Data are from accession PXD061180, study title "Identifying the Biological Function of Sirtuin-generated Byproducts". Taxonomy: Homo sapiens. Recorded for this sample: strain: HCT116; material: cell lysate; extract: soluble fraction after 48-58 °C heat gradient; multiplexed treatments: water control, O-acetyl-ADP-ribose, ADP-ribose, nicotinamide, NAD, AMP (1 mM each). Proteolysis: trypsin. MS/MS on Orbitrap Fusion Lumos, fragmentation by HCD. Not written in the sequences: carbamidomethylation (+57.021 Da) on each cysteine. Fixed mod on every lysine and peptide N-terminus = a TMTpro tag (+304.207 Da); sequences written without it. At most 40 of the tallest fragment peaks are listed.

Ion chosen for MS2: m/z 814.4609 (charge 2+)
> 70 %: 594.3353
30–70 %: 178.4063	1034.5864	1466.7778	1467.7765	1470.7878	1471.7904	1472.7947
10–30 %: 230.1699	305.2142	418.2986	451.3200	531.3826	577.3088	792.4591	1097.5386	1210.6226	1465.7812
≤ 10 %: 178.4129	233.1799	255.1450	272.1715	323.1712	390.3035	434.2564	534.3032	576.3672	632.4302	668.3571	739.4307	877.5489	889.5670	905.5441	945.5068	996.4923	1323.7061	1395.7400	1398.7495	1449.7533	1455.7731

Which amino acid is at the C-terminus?
Arginine, R.

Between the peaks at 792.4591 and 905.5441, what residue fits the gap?
The gap is 113.0850, which matches leucine or isoleucine (L/I), residue mass 113.0841.

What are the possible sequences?
#1 LLTCIEPPQPR: very strong, 99%

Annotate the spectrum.
| m/z | ion |
|---|---|
| 272.17 | y2 |
| 594.34 | y5 |
| 996.49 | y8 |
| 1097.54 | y9 |
| 1210.62 | y10 |
| 418.30 | b1 |
| 531.38 | b2 |
| 632.43 | b3 |
| 792.46 | b4 |
| 905.54 | b5 |
| 1034.59 | b6 |
| 255.15 | y2-NH3 |
| 577.31 | y5-NH3 |
| 390.30 | a1 |
| 877.55 | a5 |
| 323.17 | internal-PPQ |
| 305.21 | intact tag |